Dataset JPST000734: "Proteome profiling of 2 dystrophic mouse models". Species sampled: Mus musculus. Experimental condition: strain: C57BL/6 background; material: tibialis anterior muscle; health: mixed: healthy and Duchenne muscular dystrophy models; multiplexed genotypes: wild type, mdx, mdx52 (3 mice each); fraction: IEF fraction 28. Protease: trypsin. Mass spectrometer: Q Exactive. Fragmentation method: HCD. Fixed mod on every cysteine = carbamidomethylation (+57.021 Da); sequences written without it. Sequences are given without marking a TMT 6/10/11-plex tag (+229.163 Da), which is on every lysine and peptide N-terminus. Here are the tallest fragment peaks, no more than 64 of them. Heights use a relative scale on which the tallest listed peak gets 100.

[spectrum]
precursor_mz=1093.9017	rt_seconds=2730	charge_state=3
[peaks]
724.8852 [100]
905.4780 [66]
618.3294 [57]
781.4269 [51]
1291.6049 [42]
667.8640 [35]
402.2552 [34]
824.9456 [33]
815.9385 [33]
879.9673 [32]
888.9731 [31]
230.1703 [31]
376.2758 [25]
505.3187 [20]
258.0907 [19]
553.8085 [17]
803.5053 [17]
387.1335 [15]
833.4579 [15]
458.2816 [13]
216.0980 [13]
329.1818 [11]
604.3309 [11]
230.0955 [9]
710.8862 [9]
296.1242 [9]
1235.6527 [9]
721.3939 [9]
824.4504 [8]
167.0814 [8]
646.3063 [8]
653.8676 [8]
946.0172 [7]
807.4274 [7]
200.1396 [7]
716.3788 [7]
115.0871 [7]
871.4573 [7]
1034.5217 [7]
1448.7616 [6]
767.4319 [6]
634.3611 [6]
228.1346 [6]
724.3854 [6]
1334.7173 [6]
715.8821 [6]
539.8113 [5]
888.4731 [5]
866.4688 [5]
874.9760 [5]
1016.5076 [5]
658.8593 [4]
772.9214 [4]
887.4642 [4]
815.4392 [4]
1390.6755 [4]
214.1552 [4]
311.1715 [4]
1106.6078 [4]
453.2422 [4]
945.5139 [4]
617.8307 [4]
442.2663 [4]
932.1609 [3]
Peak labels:
* 200.1396 = int(NL-28)
* 216.0980 = int(SQ)
* 228.1346 = int(NL)
* 230.0955 = int(PC-28)
* 230.1703 = whole tag
* 258.0907 = int(PC)
* 311.1715 = int(LSQ-18)
* 329.1818 = int(LSQ)
* 376.2758 = y1
* 387.1335 = int(PCE)
* 402.2552 = b3^2+
* 442.2663 = int(LSQI)
* 453.2422 = y6^2+
* 505.3187 = y2
* 553.8085 = b6^2+
* 618.3294 = b7^2+
* 634.3611 = y3
* 646.3063 = y9^2+
* 658.8593 = b8-18^2+
* 667.8640 = b8^2+
* 715.8821 = b9-18^2+
* 716.3788 = b9-17^2+
* 721.3939 = y4
* 724.8852 = b9^2+
* 772.9214 = b10-17^2+
* 781.4269 = b10^2+
* 803.5053 = b3
* 815.9385 = b11-18^2+
* 824.9456 = b11^2+
* 879.9673 = b12-18^2+
* 887.4642 = y6-18
* 888.9731 = b12^2+
* 905.4780 = y6
* 945.5139 = b13^2+
* 946.0172 = b13^2+ M+1
* 1016.5076 = y7-18
* 1034.5217 = y7
* 1106.6078 = b6
* 1235.6527 = b7
* 1291.6049 = y9
* 1334.7173 = b8
* 1390.6755 = y10
* 1448.7616 = b9
Possible identities:
1. TKDSSEEVNLSQIVPCEPSSEEK, probability 99%
PTMs: only the fixed ones; Elemental formula: C130[13C]12H234N31[15N]3O51S; Calculated monoisotopic mass: 3278.6797 Da; Precursor mass error: +1.1 ppm; Explained intensity: 85%; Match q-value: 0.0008; Organism: Mus musculus; Order not fixed by the main ion series: T1-D3, S4-E6, P15-C16, P18-S19